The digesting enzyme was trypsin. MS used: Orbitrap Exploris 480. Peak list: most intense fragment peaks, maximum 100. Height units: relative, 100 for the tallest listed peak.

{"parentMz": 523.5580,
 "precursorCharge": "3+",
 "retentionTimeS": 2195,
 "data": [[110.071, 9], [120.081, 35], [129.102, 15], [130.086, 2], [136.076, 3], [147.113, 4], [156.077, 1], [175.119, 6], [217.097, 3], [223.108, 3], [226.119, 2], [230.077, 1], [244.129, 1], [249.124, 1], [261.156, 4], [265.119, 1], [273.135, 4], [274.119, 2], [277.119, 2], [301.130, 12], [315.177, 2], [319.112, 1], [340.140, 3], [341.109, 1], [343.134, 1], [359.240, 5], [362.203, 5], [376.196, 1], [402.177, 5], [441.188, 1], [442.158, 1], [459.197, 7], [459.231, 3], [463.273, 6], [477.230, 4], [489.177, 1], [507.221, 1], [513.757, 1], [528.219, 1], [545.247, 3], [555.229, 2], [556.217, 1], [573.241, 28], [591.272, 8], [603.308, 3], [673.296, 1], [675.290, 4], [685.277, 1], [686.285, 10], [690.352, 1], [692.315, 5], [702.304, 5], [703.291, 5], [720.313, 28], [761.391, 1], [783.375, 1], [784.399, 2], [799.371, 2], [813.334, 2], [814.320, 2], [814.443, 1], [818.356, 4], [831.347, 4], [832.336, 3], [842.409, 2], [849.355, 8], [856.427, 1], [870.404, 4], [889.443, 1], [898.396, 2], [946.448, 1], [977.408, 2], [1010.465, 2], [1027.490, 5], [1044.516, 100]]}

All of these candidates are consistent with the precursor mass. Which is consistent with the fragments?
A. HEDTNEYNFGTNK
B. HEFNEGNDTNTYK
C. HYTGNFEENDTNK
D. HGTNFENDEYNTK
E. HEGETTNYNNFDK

Choice C (HYTGNFEENDTNK). The matched b and y ions number 3 for A, 2 for B, 11 for C, 3 for D and 1 for E.

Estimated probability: 99%
Interpreted peaks: Imm-F at 120.081, b6 at 720.313, b5 at 573.241, y1-H2O at 129.102, b2 at 301.130, Imm-H at 110.071, b7 at 849.355, y5 at 591.272, b4 at 459.197, b6-H2O at 702.304, a6 at 692.315, b3 at 402.177, y3 at 362.203, y2 at 261.156, a2 at 273.135, y1 at 147.113, b7-H2O at 831.347, y4 at 477.230, Imm-Y at 136.076, a5 at 545.247, y1-NH3 at 130.086, b5-H2O at 555.229, internal-FE at 277.119, internal-FE-CO at 249.124, b5-NH3 at 556.217, y2-NH3 at 244.129, internal-YT at 265.119, internal-ND at 230.077, b4-H2O at 441.188